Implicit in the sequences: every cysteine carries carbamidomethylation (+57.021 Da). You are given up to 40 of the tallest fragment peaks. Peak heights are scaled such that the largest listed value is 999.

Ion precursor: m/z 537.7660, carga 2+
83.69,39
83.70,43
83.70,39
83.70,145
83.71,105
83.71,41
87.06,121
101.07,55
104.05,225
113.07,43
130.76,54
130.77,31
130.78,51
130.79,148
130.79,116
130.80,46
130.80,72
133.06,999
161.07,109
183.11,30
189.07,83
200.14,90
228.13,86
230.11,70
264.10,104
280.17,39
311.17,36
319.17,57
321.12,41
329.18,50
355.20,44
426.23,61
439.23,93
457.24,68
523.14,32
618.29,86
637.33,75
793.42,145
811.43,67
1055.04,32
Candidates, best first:
1. QVTQPTVGMN 99%
Mods: none; Chemical formula: C44H75N13O16S; Precursor mass error: -0.1 ppm; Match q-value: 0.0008; From protein: Small ribosomal subunit protein eS17 (RPS17, P08708); Location: 118-127; Stretches of unproven order: Q1-V2, P5-V7
What each peak is: imm N 87.06 | a1 101.07 | imm M 104.05 | y1 133.06 | internal-GM-CO 161.07 | internal-GM 189.07 | a2 200.14 | b2 228.13 | internal-TQ 230.11 | y2 264.10 | b3-H2O 311.17 | y3 321.12 | b3 329.18 | internal-PTVG 355.20 | internal-VTQP 426.23 | b4-H2O 439.23 | b4 457.24 | y6 618.29 | b6-H2O 637.33 | b8-H2O 793.42 | b8 811.43

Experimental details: The sample was sourced from Homo sapiens. The sample: strain: Fibro-iPSC; material: cells; treatment: interferon gamma; dose: 40 ng/mL; time: 72 hours; extract: MHC class I immunoprecipitation (W6/32). Peptides analyzed as is, no protease digest. Recorded on Q Exactive HF.